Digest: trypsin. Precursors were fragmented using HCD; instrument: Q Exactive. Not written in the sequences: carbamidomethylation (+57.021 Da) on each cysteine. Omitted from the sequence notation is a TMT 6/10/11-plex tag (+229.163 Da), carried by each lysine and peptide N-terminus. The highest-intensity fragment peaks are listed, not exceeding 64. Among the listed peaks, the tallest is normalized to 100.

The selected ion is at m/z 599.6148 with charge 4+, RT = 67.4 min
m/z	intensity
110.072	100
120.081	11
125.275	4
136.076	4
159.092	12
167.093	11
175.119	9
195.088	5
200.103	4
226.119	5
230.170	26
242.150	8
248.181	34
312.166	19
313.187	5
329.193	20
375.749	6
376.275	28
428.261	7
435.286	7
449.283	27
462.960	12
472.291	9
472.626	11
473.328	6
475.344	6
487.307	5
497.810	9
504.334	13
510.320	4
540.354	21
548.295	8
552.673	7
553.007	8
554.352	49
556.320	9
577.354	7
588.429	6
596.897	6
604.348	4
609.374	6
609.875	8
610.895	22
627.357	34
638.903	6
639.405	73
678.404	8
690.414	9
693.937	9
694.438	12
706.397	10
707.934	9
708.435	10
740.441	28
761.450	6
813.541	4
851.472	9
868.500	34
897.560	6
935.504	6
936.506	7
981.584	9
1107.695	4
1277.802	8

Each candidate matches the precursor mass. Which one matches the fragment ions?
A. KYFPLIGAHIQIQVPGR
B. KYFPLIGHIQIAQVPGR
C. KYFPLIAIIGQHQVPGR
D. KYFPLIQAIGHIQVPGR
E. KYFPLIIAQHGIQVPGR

B, namely KYFPLIGHIQIAQVPGR. Matched b and y ion counts: 13 for A, 20 for B, 11 for C, 11 for D and 11 for E.

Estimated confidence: 0.99
Marked peaks: {"110.072": "immonium H", "120.081": "immonium F", "136.076": "immonium Y", "167.093": "internal-GH-CO", "175.119": "y1", "195.088": "internal-GH", "200.103": "internal-AQ", "230.170": "tag ion", "242.150": "internal-IQ", "312.166": "y3-NH3", "313.187": "internal-QIA", "329.193": "y3", "375.749": "b2^2+", "428.261": "y4", "449.283": "b3^2+", "472.291": "b8^3+", "472.626": "b8^3+ iso1", "497.810": "b4^2+", "552.673": "b10^3+", "553.007": "b10^3+ iso1", "554.352": "b5^2+", "556.320": "y5", "610.895": "b6^2+", "627.357": "y6", "639.405": "b7^2+", "707.934": "b8^2+", "708.435": "b8^2+ iso1", "740.441": "y7", "851.472": "y8-NH3", "868.500": "y8", "897.560": "b3", "981.584": "y9", "1107.695": "b5", "1277.802": "b7"}